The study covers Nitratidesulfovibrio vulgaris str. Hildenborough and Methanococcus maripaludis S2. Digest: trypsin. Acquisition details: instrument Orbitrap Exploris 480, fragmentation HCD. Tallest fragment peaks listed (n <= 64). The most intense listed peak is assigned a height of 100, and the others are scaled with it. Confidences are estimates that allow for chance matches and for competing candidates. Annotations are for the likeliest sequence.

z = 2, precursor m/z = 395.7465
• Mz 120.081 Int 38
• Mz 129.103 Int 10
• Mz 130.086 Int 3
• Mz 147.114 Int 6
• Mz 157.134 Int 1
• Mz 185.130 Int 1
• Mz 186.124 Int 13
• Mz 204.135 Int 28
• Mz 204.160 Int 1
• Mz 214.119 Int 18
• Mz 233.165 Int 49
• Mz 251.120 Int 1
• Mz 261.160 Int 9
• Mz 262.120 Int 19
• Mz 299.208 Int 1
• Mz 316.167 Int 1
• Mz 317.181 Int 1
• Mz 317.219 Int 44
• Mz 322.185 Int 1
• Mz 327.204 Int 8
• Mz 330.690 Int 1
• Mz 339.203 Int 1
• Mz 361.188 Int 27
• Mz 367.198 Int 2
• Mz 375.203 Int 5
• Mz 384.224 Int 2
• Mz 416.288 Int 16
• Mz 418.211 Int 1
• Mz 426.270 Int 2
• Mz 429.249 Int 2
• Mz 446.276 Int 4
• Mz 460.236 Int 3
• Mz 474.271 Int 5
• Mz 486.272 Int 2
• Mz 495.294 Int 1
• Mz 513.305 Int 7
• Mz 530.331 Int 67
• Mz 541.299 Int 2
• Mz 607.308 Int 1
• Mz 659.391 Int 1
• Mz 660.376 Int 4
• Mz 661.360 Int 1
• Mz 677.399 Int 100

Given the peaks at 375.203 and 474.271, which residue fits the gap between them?
The distance between the peaks is 99.068, which fits the residue mass of valine (V), 99.068.

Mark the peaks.
120.081 is imm F, 129.103 is y1-H2O, 130.086 is y1-NH3, 147.114 is y1, 186.124 is y2-H2O, 204.135 is y2, 214.119 is NV internal, 233.165 is a2, 261.160 is b2, 262.120 is FN internal, 299.208 is y3-H2O, 317.219 is y3, 327.204 is NVL internal, 330.690 is y6-NH3++, 339.203 is y6++, 361.188 is FNV internal, 375.203 is b3, 384.224 is NVLG internal, 416.288 is y4, 446.276 is a4, 474.271 is b4, 513.305 is y5-NH3, 530.331 is y5, 660.376 is y6-NH3, 677.399 is y6

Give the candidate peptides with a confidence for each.
IFNVLGK (confidence 0.99)

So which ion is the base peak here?
The peak at m/z 677.399 is the ion y6, which here means the last 6 residues (FNVLGK), charge 1+.

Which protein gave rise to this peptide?
Aspartokinase (lysC, Q6LYH4, Methanococcus maripaludis), residues 338 to 344.

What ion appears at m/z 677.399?
Ion y6 is the peak at m/z 677.399: the last 6 residues (FNVLGK), charge 1+.